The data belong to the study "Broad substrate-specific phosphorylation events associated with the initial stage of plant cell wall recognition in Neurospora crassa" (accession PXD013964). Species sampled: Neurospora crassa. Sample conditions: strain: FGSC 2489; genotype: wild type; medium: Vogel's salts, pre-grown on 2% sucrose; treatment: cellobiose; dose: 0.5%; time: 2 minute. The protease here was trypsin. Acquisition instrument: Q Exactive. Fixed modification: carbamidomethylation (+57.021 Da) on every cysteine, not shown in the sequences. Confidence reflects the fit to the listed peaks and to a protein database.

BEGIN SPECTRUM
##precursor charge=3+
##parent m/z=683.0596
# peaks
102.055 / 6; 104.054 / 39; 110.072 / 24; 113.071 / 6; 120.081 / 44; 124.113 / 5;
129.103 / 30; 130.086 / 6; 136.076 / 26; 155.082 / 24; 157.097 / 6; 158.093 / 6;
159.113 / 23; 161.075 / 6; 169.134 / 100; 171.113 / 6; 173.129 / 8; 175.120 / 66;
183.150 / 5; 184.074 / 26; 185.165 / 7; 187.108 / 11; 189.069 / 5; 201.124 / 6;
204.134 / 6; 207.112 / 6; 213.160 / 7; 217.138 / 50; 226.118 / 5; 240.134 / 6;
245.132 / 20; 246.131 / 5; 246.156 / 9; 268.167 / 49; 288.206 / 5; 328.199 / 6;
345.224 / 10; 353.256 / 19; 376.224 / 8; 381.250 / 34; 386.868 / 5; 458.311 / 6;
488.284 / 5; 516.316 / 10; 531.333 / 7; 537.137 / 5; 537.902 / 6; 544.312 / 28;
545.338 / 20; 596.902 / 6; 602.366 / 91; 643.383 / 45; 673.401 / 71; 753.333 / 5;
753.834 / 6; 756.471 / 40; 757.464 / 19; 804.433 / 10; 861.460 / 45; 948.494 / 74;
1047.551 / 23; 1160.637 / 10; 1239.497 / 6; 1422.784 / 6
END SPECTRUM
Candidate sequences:
#1 LMPGLIYVLVSGMAGSIVAR (0.90)
Theoretical neutral mass: 2046.1370 Da
Precursor mass error: +9.8 ppm
Matched intensity: 66%
Backbone bonds with an ion: 14 of 19
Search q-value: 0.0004
Protein's organism: Neurospora crassa
Observed mass: 2046.157 Da
Order not fixed by the main ion series: L1-M2, P3-I6, Y7-V8
Peak labels: M immonium = 104.054, Y immonium = 136.076, internal-PG = 155.082, y1-NH3 = 158.093, internal-VS-CO = 159.113, internal-GM-CO = 161.075, internal-GL = 171.113, internal-SI-CO = 173.129, y1 = 175.120, internal-VL-CO = 185.165, internal-VS = 187.108, internal-GM = 189.069, internal-SI = 201.124, internal-VL = 213.160, a2 = 217.138, b2 = 245.132, y2 = 246.156, internal-PGL = 268.167, y3-NH3 = 328.199, y3 = 345.224, internal-IYV = 376.224, internal-PGLI = 381.250, y4 = 458.311, internal-PGLIY = 544.312, y5 = 545.338, y6 = 602.366, internal-PGLIYV = 643.383, y7 = 673.401, y8 = 804.433, y9 = 861.460, y10 = 948.494, y11 = 1047.551, y12 = 1160.637, y14 = 1422.784